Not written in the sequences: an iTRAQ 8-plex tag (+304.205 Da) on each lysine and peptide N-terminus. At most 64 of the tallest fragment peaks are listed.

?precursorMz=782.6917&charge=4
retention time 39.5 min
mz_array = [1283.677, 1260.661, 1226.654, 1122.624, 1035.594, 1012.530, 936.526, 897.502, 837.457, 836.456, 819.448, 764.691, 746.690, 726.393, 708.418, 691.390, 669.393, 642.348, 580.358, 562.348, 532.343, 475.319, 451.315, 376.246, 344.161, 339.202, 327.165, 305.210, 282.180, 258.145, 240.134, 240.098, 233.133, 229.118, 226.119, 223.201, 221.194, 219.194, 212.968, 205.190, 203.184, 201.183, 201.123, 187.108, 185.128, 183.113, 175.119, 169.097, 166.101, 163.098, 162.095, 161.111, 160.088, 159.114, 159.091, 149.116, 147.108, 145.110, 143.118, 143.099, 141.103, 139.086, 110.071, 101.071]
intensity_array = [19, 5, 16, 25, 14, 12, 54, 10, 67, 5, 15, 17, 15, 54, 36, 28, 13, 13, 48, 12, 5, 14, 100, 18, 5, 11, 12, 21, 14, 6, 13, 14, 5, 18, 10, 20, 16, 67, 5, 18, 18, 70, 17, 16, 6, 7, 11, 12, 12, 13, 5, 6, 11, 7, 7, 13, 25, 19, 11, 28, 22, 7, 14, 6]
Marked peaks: {"451.315": "y(1) +K", "580.358": "y(2) +E", "708.418": "y(3) +Q", "837.457": "y(4) +E", "936.526": "y(5) +V", "1035.594": "y(6) +V", "1122.624": "y(7) +S", "376.246": "b(1) +A", "475.319": "b(2) +V", "532.343": "b(3) +G", "669.393": "b(4) +H", "897.502": "b(6) +IN(+0.98)", "1012.530": "b(7) +D", "1226.654": "b(9) +TL", "1283.677": "b(10) +G", "642.348": "b(10)^2+", "726.393": "b(12)^2+ +PA", "562.348": "y(2)-H2O", "691.390": "y(3)-NH3", "819.448": "y(4)-H2O", "141.103": "internal PA-CO", "159.114": "internal SV-CO", "169.097": "internal PA", "183.113": "internal IS-H2O", "185.128": "internal AL", "187.108": "internal SV", "201.123": "internal IS", "226.119": "internal GPA", "229.118": "internal IN(+0.98)", "240.134": "internal SGI-H2O", "258.145": "internal SGI", "282.180": "internal PAL", "339.202": "internal LGPA", "101.071": "imm. Q", "110.071": "imm. H", "305.210": "cleaved tag"}
Leading candidate: AVGHIN(+0.98)DTLGPALIASGISVVEQEK (0.98)
Mods: deamidation on N6; Elemental formula: C124[13C]14H231N35[15N]2O44; Calculated mass: 3126.7386 Da; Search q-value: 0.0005; Species: Acanthochromis polyacanthus; Precursor neutral mass: 3126.738 Da

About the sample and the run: Sample origin: Acanthochromis polyacanthus. Sample details: material: whole brain; time: juvenile, 5 weeks old; extract: protein, tryptic peptides, SCX fractionated; mixed channels: control and elevated CO2 (short-term, long-term, inter-generational) for sensitive and tolerant parental phenotypes. The peptides come from proteins digested with trypsin. MS instrument: Q Exactive HF.